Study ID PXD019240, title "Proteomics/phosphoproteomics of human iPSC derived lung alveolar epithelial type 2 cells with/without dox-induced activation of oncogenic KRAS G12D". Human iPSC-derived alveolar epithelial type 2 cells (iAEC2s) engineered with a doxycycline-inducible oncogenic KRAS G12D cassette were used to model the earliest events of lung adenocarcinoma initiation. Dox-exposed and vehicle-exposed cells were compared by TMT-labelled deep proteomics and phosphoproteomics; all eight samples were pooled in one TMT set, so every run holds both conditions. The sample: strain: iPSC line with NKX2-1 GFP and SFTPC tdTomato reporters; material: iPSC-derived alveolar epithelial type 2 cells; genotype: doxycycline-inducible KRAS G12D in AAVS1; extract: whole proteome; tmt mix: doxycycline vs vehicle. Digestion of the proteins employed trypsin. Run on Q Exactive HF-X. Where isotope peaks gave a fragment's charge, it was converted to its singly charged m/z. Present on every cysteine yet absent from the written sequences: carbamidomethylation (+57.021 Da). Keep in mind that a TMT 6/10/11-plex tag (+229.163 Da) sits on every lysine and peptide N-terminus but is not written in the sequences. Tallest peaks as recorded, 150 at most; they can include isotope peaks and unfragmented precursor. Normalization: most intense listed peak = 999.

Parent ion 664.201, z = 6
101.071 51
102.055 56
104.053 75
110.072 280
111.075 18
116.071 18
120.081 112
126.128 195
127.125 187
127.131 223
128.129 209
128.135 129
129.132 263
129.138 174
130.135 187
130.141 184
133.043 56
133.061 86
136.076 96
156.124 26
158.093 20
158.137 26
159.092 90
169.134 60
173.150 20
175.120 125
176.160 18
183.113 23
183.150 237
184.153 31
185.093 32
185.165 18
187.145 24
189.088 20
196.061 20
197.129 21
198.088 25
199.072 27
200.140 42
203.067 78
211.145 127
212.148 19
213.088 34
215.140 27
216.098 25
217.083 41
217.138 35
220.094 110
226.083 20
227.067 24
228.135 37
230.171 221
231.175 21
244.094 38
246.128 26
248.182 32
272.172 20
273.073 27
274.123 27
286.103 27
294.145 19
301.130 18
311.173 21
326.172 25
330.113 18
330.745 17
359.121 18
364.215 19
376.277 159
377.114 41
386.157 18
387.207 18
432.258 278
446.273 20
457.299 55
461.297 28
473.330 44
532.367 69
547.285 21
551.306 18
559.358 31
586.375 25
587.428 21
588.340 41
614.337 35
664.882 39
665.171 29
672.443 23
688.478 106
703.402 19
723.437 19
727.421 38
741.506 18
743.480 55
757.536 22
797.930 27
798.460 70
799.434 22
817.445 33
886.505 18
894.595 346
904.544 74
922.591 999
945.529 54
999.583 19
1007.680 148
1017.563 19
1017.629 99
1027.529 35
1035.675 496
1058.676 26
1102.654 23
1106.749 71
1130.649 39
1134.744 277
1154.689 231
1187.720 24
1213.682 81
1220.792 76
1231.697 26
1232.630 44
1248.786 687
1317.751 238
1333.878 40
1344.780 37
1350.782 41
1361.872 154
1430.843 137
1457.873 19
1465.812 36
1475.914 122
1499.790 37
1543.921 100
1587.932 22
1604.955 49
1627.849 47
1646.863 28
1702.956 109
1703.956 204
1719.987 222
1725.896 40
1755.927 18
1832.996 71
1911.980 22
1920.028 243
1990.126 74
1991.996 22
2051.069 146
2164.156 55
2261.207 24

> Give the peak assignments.
175.12 y1, 432.26 y4, 547.29 y5, 904.54 y6, 1017.63 y7, 1154.69 y8, 1317.75 y9, 1430.84 y10, 1543.92 y11, 1703.96 y12, 1833.00 y13, 1920.03 y14, 2051.07 y15, 2164.16 y16, 2261.21 y17, 1646.86 y26^2, 587.43 b1, 688.48 b2, 922.59 b4, 1035.68 b5, 1134.74 b6, 1248.79 b7, 1361.87 b8, 1475.91 b9, 1604.96 b10, 1719.99 b11, 158.09 y1-NH3, 559.36 b6-NH3^2, 1587.93 b10-NH3, 1702.96 b11-NH3, 757.54 a3, 894.60 a4, 1007.68 a5, 1106.75 a6, 1220.79 a7, 1333.88 a8, 183.15 internal PL-CO, 185.09 internal DP-CO, 189.09 internal SE-CO, 199.07 internal SE-H2O, 200.14 internal NL-CO, 211.15 internal PL, 213.09 internal DP, 216.10 internal NE-CO, 217.08 internal SE, 226.08 internal NE-H2O, 228.14 internal NL, 244.09 internal NE, 246.13 internal CL-CO, 274.12 internal CL, 301.13 internal YH, 326.17 internal DPL, 359.12 internal NED, 377.11 internal SEC, 387.21 internal CLL, 586.38 internal IKD, 723.44 internal HIKD, 102.06 immonium E, 104.05 immonium M, 110.07 immonium H, 133.04 immonium C(cam), 136.08 immonium Y, 230.17 intact tag, 126.13 reporter, 127.13 reporter, 127.13 reporter, 128.13 reporter, 128.14 reporter, 129.13 reporter, 129.14 reporter, 130.14 reporter, 130.14 reporter, 111.08 immonium H M+1, 184.15 internal PL-CO M+1, 212.15 internal PL M+1, 231.18 intact tag M+1

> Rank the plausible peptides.
KTPHLVNLNEDPLMSECLLYHIKDGVTR
Conf.: 99%
Alternatives: none

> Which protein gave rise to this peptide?
Kinesin-like protein KIF1C (KIF1C, O43896), residues 497 to 524.

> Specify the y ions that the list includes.
y1, y4, y5, y6, y7, y8, y9, y10, y11, y12, y13, y14, y15, y16, y17 and y26.

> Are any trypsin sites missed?
2, located after K1 and K23.

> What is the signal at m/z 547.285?
At m/z 547.285: y5, corresponding to the last 5 residues (DGVTR), charge 1+.